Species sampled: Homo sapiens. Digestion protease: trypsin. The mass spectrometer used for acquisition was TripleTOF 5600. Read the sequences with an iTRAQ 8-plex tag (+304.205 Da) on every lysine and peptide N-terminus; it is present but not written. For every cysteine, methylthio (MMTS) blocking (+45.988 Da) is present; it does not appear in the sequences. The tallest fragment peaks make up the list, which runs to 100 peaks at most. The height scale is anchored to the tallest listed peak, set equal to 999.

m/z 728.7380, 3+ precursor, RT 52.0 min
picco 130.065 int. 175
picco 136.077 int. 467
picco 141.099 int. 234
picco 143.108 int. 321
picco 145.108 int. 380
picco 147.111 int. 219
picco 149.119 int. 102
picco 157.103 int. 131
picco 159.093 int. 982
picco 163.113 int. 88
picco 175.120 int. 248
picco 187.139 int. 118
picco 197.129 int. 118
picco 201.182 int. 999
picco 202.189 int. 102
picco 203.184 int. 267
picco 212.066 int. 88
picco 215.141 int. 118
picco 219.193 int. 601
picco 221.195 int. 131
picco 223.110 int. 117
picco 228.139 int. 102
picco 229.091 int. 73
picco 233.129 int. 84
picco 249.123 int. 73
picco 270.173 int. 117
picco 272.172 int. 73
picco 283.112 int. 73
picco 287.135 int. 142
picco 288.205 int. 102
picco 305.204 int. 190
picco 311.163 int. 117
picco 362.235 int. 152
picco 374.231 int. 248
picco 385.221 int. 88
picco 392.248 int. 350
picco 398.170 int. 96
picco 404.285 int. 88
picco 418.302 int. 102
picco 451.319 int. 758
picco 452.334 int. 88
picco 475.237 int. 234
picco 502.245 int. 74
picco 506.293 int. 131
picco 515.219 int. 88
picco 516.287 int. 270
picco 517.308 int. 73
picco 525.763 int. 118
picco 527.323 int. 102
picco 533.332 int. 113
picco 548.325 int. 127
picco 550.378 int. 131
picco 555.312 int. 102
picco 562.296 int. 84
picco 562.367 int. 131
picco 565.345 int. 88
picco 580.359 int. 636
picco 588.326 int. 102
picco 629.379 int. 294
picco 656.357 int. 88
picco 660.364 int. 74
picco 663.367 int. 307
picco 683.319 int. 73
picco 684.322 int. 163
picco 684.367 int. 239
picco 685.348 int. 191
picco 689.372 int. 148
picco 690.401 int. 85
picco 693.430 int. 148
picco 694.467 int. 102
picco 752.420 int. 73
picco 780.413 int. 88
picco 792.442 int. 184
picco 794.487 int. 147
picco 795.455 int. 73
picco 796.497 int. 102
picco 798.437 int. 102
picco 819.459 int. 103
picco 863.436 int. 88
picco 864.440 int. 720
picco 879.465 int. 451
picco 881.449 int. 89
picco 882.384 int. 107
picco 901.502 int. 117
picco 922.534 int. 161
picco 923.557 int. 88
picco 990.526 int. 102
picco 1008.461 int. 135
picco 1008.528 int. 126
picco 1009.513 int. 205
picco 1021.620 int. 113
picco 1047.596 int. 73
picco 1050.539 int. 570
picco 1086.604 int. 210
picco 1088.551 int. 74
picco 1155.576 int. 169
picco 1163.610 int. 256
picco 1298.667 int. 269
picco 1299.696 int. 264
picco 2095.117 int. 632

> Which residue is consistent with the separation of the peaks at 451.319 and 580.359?
Observed difference: 129.040. Matching residue: glutamate (E). Residue mass: 129.043.

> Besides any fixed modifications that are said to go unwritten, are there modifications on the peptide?
Nope.

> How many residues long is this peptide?
The peptide has 15 residues.

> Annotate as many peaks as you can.
159.093 (immonium W); 451.319 (y(1)); 864.440 (b(6)); 580.359 (y(2)); 663.367 (b(4)); 1163.610 (b(8)); 922.534 (y(6)); 362.235 (b(1)); 794.487 (y(4)); 548.325 (b(3)); 1021.620 (y(7)); 752.420 (y(11)-H2O++)

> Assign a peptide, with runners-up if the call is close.
1. GSVDSNWIVGATLEK (confidence 99%)

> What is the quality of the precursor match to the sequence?
Calc. m/z 728.7422, error -5.8 ppm.

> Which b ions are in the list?
b1, b3, b4, b6 and b8.

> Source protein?
Mitochondrial import receptor subunit TOM40 homolog (TOMM40, O96008), residues 316 to 330.

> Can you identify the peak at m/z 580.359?
The signal at m/z 580.359 corresponds to y(2), namely the last 2 residues (EK), charge 1+.